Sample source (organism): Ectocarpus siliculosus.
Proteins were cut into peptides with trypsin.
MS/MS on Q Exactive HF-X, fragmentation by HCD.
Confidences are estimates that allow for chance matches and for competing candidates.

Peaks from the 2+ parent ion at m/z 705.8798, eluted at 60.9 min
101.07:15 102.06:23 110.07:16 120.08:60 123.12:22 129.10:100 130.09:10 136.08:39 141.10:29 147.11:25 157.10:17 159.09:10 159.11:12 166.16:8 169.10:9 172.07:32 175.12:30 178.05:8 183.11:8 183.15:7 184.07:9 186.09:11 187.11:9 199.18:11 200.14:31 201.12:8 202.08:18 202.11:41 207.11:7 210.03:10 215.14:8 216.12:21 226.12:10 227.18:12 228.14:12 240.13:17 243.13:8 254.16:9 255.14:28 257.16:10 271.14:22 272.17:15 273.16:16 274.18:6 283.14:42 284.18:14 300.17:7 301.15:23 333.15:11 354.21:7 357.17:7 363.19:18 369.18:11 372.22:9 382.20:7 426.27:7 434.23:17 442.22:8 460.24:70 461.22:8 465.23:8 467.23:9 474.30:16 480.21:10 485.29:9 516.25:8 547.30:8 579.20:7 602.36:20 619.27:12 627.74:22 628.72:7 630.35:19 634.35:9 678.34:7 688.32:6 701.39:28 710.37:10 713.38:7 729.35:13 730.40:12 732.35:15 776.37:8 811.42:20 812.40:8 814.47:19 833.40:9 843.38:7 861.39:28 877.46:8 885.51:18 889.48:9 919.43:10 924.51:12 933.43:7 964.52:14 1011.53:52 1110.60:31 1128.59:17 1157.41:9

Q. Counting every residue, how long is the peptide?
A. The peptide is 14 residues long.

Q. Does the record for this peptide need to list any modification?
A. Negative.

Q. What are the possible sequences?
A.
* GGSVVSLTYIASEK 99%

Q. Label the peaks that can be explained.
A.
- y1-H2O, 129.10
- y9, 1011.53
- b4-H2O, 283.14
- Imm-Y, 136.08
- y10, 1110.60
- b8, 701.39
- y1, 147.11
- Imm-E, 102.06
- b4, 301.15
- y7, 811.42
- y3, 363.19
- b3, 202.08
- y4, 434.23
- a4, 273.16
- y8, 924.51
- y6, 710.37
- y1-NH3, 130.09
- b3-H2O, 184.07
- internal SLTY, 465.23
Probable co-eluting peptide: GNIDQALAGLPTDK (2+, m/z 706.87): b2 172.07, y4 460.24, y6 630.35, y8 814.47, y9 885.51, y11 1128.59